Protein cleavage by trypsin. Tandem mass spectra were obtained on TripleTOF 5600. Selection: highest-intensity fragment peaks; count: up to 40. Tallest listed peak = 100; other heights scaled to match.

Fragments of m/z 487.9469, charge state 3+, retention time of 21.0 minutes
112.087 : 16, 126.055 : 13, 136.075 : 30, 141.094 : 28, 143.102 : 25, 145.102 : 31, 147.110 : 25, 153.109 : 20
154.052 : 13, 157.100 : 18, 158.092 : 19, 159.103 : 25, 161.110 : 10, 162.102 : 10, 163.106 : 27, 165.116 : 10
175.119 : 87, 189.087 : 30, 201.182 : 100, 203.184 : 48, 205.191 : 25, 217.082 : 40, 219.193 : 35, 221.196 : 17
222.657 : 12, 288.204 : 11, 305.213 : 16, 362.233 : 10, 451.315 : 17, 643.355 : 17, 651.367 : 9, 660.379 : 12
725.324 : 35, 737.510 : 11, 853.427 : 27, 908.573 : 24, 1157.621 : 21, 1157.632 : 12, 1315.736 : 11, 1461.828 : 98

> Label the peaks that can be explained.
1461.828 -> parent, 175.119 -> y1, 725.324 -> y6, 136.075 -> imm. Y, 908.573 -> b3, 158.092 -> y1-NH3, 112.087 -> imm. R-NH3, 305.213 -> tag ion, 737.510 -> b1

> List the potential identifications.
(itraq8)-K(itraq8)GNYSER, 90%

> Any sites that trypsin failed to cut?
The missed-cleavage count is 1, with no cut after K1.

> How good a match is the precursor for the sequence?
That is an error of -0.6 ppm, since the calculated m/z is 487.9472.

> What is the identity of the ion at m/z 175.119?
Identity of m/z 175.119: y1 - the last residue (R), charge 1+.